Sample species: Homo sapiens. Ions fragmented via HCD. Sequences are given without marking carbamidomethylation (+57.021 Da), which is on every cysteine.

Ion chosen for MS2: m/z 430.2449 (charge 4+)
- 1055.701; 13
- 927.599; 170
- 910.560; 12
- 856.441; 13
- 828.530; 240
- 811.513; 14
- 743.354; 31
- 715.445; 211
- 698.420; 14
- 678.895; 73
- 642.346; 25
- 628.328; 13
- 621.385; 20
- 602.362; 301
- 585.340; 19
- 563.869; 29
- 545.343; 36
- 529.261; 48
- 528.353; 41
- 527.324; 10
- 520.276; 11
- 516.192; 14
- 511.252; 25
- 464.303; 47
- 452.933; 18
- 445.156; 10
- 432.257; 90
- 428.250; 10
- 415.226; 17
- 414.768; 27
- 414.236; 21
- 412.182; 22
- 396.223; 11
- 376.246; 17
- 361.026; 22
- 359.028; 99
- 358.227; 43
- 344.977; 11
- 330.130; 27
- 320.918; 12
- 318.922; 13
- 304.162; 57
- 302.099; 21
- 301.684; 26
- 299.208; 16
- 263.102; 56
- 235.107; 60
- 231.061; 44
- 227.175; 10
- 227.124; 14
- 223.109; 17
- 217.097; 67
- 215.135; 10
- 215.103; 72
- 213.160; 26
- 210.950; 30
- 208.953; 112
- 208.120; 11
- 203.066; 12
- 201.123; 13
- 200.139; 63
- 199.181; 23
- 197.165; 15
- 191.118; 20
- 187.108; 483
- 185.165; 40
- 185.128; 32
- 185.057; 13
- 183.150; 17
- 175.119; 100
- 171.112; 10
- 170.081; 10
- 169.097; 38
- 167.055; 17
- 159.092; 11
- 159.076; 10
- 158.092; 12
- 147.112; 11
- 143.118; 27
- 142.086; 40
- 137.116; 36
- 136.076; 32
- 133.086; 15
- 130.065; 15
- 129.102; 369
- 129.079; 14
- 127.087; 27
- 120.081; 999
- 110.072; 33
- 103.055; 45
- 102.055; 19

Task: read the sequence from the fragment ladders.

Precursor (4+) at m/z 430.2449: neutral mass 1716.950 Da.

Reading the y ions from the C-terminus, with water plus a proton (19.018) as the start:
y1 175.119: +156.101 = R
y2 304.162: +129.043 = E
y3 432.257: +128.095 = K
y4 545.343: +113.086 = L/I
y5 602.362: +57.019 = G
y6 715.445: +113.083 = L/I
y7 828.530: +113.085 = L/I
y8 927.599: +99.069 = V
y9 1055.701: +128.102 = K
Step from the final y ion to the whole peptide (MH+): 662.26 = residues not identified by this step

Partial sequence: <gap 662.26>KVLLGLKER. L = Leu or Ile.

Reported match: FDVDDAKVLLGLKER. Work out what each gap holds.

Gap 662.26 -> FDVDDA (662.255)
Calculated mass 1716.941 Da; observed 1716.950 Da.

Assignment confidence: 99%
Fragment annotation:
- 120.081: immonium F
- 187.108: DV-CO internal
- 602.362: y5
- 828.530: y7
- 715.445: y6
- 927.599: y8
- 175.119: y1
- 432.257: y3
- 678.895: y12 2+
- 215.103: DV internal
- 200.139: AK internal
- 235.107: a2
- 304.162: y2
- 263.102: b2
- 464.303: y8 2+
- 231.061: DD internal
- 358.227: y6 2+
- 528.353: y9 2+
- 185.165: VL-CO internal
- 545.343: y4
- 563.869: y10 2+
- 414.768: y7 2+
- 330.130: DVD internal
- 143.118: LG-CO internal
- 301.684: y5 2+
- 213.160: VL internal
- 199.181: LL-CO internal
- 414.236: DAKV internal
- 302.099: DDA internal
- 621.385: y11 2+
- 585.340: y5-NH3
- 102.055: immonium E
- 452.933: y12 3+
- 415.226: y3-NH3
- 376.246: y10 3+
- 299.208: AKV internal
- 698.420: y6-NH3
- 1055.701: y9
- 158.092: y1-NH3
- 203.066: DD-CO internal
- 208.120: y3-NH3 2+
- 445.156: DVDD internal
- 428.250: GLKE internal
- 171.112: LG internal
- 227.175: LL internal